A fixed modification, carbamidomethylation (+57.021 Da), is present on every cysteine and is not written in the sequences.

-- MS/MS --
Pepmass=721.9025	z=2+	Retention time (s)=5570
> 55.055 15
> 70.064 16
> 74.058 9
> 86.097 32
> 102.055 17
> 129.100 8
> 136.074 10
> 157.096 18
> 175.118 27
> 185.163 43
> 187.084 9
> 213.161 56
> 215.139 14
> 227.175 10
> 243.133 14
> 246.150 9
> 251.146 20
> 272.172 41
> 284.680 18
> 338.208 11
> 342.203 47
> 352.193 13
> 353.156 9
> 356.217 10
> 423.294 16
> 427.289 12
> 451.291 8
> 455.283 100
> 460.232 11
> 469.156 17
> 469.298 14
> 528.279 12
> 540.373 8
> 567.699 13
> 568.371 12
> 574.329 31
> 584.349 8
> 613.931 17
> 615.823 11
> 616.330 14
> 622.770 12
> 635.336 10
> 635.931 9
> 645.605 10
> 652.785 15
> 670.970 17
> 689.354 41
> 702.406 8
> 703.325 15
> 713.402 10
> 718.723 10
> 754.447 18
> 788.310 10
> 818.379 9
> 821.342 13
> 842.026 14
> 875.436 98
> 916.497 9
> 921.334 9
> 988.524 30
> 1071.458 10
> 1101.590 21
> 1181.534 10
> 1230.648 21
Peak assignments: y1 175.118, y5 574.329, y6 689.354, y7 875.436, y8 988.524, y9 1101.590, y10 1230.648, y10^2 615.823, b2 213.161, b3 342.203, b4 455.283, b5 568.371, b6 754.447, a2 185.163, a4 427.289, a5 540.373, parent-17^2 713.402, int. EL-28 215.139, int. LL 227.175, int. EL 243.133, int. ELL-18 338.208, int. ELL 356.217, int. LLWD 528.279, imm(L/I) 86.097, imm(E) 102.055
Possible identities:
  LVELLWDIQSAR: very high
Modified residues: none; Elemental formula: C66H107N17O19; Theoretical neutral mass: 1441.7929 Da; Mass error: -1.7 ppm; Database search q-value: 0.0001; Measured neutral mass: 1441.790 Da; Order not fixed by the main ion series: L1-V2, I8-A11

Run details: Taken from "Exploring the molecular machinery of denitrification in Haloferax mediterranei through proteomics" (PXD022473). The sample derives from Haloferax mediterranei ATCC 33500. The sample: strain: R-4 (ATCC 33500); material: membrane fraction (detergent micelles); genotype: wild type; treatment: anaerobic with 50 mM nitrate (denitrifying); time: 6 days anaerobic incubation; medium: 20% salt water with 0.5% yeast extract; extract: Triton X-100 solubilised membrane proteins; method: reversed-phase peptide LC, positive ESI QTOF, Auto MS/MS. The sample was digested using trypsin. Tandem mass spectra were obtained by CID.